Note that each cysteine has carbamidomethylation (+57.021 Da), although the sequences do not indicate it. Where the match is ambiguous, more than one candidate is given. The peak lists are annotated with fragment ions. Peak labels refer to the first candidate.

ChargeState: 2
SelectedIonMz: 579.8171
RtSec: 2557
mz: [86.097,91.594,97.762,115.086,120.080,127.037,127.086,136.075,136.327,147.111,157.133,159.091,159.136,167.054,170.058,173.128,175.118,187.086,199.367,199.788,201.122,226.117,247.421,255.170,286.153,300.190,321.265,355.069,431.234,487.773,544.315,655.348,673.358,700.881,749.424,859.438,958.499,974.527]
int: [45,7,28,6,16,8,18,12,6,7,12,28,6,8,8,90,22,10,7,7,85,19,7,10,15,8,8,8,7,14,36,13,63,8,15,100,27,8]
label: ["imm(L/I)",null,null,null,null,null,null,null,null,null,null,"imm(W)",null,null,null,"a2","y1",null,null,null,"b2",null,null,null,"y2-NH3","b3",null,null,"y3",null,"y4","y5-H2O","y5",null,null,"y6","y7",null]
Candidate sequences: {"SLVWELQQR": 0.99}
Mods: none; Chemical formula: C52H83N15O15; Calculated monoisotopic mass: 1157.6193 Da; Precursor mass error: +0.3 ppm; Intensity explained: 67%; Cleavages seen: 6 of 8; Source protein: Telomerase protein component 1 (TEP1, Q99973); Residues: 1238-1246; Measured neutral mass: 1157.620 Da; Order taken from the database: S1-L2

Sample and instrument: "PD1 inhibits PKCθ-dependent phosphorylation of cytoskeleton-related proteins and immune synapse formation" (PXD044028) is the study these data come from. The sample is from Homo sapiens. Conditions of this sample: material: primary CD4 T cells; extract: anti-PKCθ immunoprecipitation. Cleaved with trypsin.